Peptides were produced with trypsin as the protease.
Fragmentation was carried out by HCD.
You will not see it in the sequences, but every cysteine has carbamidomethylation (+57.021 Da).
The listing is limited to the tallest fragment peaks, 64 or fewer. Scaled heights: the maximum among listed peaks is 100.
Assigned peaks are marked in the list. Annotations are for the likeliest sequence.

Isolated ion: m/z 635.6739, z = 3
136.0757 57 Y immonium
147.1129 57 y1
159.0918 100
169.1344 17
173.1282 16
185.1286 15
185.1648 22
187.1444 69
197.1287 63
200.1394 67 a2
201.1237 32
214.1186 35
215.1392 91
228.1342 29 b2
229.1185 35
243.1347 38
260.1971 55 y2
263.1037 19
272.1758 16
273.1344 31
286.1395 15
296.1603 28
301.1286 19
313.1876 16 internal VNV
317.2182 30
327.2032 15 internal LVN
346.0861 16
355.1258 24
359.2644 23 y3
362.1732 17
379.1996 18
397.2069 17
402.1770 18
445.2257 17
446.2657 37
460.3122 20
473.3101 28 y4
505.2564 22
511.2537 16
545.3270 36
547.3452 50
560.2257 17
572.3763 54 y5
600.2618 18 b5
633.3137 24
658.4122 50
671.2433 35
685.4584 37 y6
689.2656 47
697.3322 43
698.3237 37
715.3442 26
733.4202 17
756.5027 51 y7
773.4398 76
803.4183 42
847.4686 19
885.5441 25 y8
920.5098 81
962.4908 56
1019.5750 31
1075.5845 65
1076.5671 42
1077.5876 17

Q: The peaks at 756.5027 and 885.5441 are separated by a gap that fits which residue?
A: The distance between the peaks is 129.0414, which fits the residue mass of glutamate (E), 129.0426.

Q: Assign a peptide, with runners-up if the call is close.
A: NIEQDYGSLEALVNVLK
P(correct): 0.99
Likely also present: TLDDDEPVVFDIVEGLK (3+), giving 215.1392 is b2, 317.2182 is y3, 545.3270 is y5, 658.4122 is y6, 689.2656 is b6, 773.4398 is y7, 920.5098 is y8, 1019.5750 is y9